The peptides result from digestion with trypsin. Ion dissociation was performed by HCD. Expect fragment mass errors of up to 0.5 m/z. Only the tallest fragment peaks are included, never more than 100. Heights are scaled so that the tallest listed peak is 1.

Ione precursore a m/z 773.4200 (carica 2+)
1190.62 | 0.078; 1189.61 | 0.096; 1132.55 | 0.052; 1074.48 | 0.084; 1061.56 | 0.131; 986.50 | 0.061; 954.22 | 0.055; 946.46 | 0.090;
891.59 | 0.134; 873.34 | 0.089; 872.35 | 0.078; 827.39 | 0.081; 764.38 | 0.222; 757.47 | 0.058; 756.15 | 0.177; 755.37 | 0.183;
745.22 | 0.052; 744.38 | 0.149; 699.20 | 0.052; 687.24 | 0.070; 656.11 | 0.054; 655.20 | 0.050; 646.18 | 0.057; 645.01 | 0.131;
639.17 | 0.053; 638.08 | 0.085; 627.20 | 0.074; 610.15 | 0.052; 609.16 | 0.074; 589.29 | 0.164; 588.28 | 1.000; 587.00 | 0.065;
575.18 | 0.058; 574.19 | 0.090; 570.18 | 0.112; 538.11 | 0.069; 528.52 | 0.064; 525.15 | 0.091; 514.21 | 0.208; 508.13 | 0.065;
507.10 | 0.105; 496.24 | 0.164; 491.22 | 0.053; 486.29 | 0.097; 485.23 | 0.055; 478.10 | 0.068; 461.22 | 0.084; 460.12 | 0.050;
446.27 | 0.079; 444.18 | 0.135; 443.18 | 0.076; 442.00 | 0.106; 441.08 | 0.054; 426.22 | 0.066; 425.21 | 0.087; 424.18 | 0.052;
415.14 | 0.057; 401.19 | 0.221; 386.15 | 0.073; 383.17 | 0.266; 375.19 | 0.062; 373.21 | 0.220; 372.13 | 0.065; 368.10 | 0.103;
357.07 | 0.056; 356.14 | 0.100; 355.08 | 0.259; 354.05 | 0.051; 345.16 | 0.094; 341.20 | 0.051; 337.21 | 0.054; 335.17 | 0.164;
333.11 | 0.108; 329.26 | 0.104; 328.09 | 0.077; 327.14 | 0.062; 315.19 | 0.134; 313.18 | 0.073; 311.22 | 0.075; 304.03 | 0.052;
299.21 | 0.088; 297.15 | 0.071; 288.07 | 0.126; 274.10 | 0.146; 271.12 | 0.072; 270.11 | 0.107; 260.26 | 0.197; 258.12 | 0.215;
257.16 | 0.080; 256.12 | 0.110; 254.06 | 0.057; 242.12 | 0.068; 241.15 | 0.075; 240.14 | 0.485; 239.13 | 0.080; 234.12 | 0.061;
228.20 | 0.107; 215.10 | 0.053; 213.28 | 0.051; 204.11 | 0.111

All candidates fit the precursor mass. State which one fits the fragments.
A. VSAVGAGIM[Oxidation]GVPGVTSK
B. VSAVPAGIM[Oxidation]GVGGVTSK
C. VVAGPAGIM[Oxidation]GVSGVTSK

A, peptide VSAVGAGIM[Oxidation]GVPGVTSK.

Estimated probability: 99%
Ions assigned: 234.12 [y2], 240.14 [b3-H2O], 258.12 [b3], 329.26 [a4], 335.17 [y3], 386.15 [a5], 446.27 [y9++], 485.23 [b6], 491.22 [y5], 514.21 [a7], 588.28 [y6], 589.29 [y6 iso1], 645.01 [y14++], 687.24 [y7], 744.38 [y8], 745.22 [y8 iso1], 764.38 [precursor-H2O++], 986.50 [y10-H2O], 1061.56 [y11], 1132.55 [y12], 1189.61 [y13], 1190.62 [y13 iso1]